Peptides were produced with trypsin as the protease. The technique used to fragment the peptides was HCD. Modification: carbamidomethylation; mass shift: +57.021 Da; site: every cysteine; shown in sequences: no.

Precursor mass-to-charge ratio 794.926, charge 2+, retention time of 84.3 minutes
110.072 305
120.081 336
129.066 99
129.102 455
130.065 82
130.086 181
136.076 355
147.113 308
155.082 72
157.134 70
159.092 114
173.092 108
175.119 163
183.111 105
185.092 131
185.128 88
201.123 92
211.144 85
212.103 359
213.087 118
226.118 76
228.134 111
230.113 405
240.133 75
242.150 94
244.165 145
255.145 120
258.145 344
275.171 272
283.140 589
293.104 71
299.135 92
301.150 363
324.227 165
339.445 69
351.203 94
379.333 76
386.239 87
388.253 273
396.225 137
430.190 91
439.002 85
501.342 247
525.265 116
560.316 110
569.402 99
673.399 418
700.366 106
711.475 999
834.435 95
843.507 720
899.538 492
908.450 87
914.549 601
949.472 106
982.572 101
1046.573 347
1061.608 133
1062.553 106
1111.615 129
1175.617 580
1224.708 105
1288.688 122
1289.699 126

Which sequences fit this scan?
GATALEM[Oxidation]GMPLLLQK
Posterior probability: 0.99
Runners-up: -

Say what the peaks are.
y_6 711.475, b_4-H2O 283.140, y_10 1175.617, y_8 899.538, y_1-H2O 129.102, b_3 230.113, b_4 301.150, b_3-H2O 212.103, y_9 1046.573, y_2-NH3 258.145, y_1 147.113, y_3 388.253, y_2 275.171, y_4 501.342, y_1-NH3 130.086, internal PLL 324.227, b_5-H2O 396.225, y_10-CH4SO 1111.615, y_11 isotope 1289.699, y_11 1288.688, b_6-H2O 525.265, internal AT 173.092, y_11-CH4SO 1224.708, y_9-CH4SO 982.572, b_2 129.066, internal LQ 242.150, internal AL 185.128, internal PL 211.144, internal AT-H2O 155.082, internal AL-CO 157.134

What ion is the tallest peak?
Identity of m/z 711.475: y_6 - the last 6 residues (PLLLQK), charge 1+.

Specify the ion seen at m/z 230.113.
The ion b_3 gives the peak at m/z 230.113; it corresponds to the first 3 residues (GAT), charge 1+.